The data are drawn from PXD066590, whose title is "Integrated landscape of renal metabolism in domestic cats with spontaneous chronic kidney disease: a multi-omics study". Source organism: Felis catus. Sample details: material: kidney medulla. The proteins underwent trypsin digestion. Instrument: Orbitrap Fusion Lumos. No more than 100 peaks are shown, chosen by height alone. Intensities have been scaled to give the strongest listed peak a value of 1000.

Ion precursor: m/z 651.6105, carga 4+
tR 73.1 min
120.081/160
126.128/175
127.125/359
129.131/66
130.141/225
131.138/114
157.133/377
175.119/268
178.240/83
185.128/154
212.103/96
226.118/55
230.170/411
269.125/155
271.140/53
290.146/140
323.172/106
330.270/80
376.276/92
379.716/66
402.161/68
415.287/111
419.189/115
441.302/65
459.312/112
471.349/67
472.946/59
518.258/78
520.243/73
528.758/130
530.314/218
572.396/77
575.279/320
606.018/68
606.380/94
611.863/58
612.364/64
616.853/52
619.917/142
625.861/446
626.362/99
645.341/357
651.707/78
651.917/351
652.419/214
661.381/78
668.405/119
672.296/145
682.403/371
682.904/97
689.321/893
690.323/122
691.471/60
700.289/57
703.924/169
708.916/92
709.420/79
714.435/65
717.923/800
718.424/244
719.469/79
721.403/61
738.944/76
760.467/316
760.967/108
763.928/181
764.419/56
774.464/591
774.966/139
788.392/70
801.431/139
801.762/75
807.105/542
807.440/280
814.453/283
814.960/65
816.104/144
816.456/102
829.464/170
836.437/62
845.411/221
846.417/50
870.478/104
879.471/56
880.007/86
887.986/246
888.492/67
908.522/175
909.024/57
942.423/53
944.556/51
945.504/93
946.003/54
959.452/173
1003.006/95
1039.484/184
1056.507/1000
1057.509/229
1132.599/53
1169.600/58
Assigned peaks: 175.119 [y1 +R] | 290.146 [y2 +D] | 419.189 [y3 +E] | 518.258 [y4 +V] | 575.279 [y5 +G] | 689.321 [y6 +N] | 788.392 [y7 +V] | 845.411 [y8 +G] | 959.452 [y9 +N] | 1056.507 [y10 +P] | 528.758 [y10++] | 1169.600 [y11 +I] | 763.928 [y12++ +K[+229.1629]] | 814.453 [y13++ +T] | 887.986 [y14++ +F] | 945.504 [y15++ +D] | 1003.006 [y16++ +D] | 807.105 [y18+++ +GK[+229.1629]] | 185.128 [b2 +AL] | 714.435 [b5 +GK[+229.1629]D] | 829.464 [b6 +D] | 717.923 [b9++ +FTK[+229.1629]] | 774.464 [b10++ +I] | 880.007 [b12++ +PN] | 908.522 [b13++ +G] | 606.018 [b13+++] | 402.161 [y3-NH3] | 672.296 [y6-NH3] | 942.423 [y9-NH3] | 1039.484 [y10-NH3] | 520.243 [y10-NH3++] | 879.471 [y14-NH3++] | 708.916 [b9-H2O++] | 157.133 [a2] | 212.103 [internal PN] | 269.125 [internal PNG] | 271.140 [internal NGV] | 415.287 [internal GK[+229.1629]] | 441.302 [internal TK[+229.1629]-H2O] | 459.312 [internal TK[+229.1629]] | 471.349 [internal K[+229.1629]I] | 530.314 [internal GK[+229.1629]D] | 572.396 [internal TK[+229.1629]I] | 606.380 [internal FTK[+229.1629]] | 645.341 [internal GK[+229.1629]DD] | 719.469 [internal FTK[+229.1629]I] | 120.081 [Imm-F] | 230.170 [tag ion] | 126.128 [reporter ion] | 127.125 [reporter ion] | 129.131 [reporter ion] | 130.141 [reporter ion] | 131.138 [reporter ion] | 690.323 [y6 isotope] | 709.420 [b9-H2O++ isotope] | 718.424 [b9++ isotope] | 774.966 [b10++ isotope] | 807.440 [y18+++ isotope] | 814.960 [y13++ isotope] | 846.417 [y8 isotope] | 888.492 [y14++ isotope] | 909.024 [b13++ isotope] | 946.003 [y15++ isotope] | 1057.509 [y10 isotope]
Putative IDs:
#1 ALGK[+229.1629]DDFTK[+229.1629]IPNGVNGVEDR [very high]
Mods: a TMT 6/10/11-plex tag on K4 and a TMT 6/10/11-plex tag on K9; Monoisotopic mass: 2602.4121 Da; Bonds covered: 17 of 19; From protein: Amidohydrolase-related domain-containing protein (DPYS, A0ABI7YJM2); Location: 352-371; Order taken from the database: A1-L2, G3-K4